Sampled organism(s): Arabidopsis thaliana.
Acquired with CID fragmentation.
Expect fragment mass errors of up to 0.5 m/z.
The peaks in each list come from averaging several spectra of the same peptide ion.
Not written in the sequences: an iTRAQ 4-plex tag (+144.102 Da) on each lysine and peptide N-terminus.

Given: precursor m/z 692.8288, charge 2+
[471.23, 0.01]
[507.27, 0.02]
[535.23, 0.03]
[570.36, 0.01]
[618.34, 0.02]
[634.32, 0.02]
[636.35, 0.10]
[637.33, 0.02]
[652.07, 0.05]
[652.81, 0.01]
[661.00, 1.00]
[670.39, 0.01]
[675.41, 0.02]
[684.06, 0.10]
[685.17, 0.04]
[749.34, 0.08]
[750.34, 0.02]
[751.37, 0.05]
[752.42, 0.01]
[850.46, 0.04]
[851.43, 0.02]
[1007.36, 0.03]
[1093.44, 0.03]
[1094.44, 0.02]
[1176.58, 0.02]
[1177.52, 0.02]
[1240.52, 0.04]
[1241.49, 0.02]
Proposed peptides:
  M[Oxidation]NEVDEESK (prob. 0.99)
Theoretical neutral mass: 1383.6431 Da
What each peak is:
* 535.23 = b3
* 618.34 = y4-H2O
* 634.32 = b4
* 636.35 = y4
* 637.33 = y4 isotope
* 684.06 = parent-H2O++
* 749.34 = b5
* 750.34 = b5 isotope
* 751.37 = y5
* 752.42 = y5 isotope
* 850.46 = y6
* 851.43 = y6 isotope
* 1007.36 = b7
* 1093.44 = y8